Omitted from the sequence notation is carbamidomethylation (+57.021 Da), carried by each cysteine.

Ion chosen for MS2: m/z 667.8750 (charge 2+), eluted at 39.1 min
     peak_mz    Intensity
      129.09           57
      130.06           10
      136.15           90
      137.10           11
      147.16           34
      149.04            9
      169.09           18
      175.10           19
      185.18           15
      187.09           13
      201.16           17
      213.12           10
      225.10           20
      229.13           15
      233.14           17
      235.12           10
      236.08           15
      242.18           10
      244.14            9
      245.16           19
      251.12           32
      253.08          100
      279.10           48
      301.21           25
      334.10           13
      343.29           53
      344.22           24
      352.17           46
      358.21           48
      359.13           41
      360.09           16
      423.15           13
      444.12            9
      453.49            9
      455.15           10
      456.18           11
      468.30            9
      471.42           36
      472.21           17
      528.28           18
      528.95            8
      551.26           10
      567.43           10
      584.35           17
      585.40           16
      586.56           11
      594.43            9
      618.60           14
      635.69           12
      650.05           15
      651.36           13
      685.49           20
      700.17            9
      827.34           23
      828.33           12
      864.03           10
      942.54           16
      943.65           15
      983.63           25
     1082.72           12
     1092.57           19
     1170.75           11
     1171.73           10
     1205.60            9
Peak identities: 147.16 (y1 +K), 301.21 (y3 +PG), 358.21 (y4 +G), 471.42 (y5 +I), 584.35 (y6 +L), 685.49 (y7 +T), 343.29 (y7++), 983.63 (y10 +AQV), 1082.72 (y11 +V), 253.08 (b2 +DH), 352.17 (b3 +V), 423.15 (b4 +A), 551.26 (b5 +Q), 129.09 (y1-H2O), 187.09 (y2-NH3), 235.12 (b2-H2O), 334.10 (b3-H2O), 225.10 (a2)
Assignment: DHVAQVTLIGPGK [99%]
Molecular formula: C59H99N17O18 | Calculated mass: 1333.7354 Da | Error: +0.0 ppm | Explained intensity: 42% | Backbone bonds with an ion: 10 of 12 | Protein: Delta3,5-delta2,4-dienoyl-CoA isomerase (MSMEG_6353, A0R5Y0) | Neutral mass: 1333.735 Da

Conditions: The sample was obtained from Mycolicibacterium smegmatis. Digestion enzyme: trypsin. Spectra were acquired on Orbitrap Fusion. Expect fragment mass errors of up to 0.5 m/z.